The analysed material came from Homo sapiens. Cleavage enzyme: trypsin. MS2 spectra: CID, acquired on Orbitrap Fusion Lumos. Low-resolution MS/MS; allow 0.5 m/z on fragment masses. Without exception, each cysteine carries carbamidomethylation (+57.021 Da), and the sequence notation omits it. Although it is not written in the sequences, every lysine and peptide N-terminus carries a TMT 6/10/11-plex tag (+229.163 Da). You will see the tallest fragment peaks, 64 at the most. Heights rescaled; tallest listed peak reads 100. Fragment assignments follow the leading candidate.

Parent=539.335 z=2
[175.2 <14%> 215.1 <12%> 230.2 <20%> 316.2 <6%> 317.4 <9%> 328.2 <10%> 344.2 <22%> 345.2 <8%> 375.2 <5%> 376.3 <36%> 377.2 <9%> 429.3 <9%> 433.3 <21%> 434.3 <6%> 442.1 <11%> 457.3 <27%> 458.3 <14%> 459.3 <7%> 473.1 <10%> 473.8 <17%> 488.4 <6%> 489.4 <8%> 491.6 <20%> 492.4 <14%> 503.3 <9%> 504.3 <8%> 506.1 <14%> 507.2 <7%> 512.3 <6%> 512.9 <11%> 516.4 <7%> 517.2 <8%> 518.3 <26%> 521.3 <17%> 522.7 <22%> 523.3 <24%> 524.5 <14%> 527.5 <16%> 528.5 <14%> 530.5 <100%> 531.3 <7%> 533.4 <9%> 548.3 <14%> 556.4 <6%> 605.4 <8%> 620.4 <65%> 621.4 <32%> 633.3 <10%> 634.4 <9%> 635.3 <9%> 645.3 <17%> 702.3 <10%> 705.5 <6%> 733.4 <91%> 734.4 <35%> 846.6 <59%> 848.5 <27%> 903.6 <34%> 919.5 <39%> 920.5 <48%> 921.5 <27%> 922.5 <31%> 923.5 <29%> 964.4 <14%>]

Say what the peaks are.
| m/z | ion |
|---|---|
| 175.2 | y1 |
| 215.1 | y2-NH3 |
| 316.2 | a1 |
| 328.2 | y3-NH3 |
| 344.2 | b1 |
| 345.2 | y3 |
| 429.3 | a2 |
| 457.3 | b2 |
| 458.3 | y4 |
| 530.5 | parent-H2O++ |
| 620.4 | b3 |
| 621.4 | y5 |
| 705.5 | a4 |
| 733.4 | b4 |
| 734.4 | y6 |
| 846.6 | b5 |
| 903.6 | b6 |

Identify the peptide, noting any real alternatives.
NLYIIGR, probability 0.99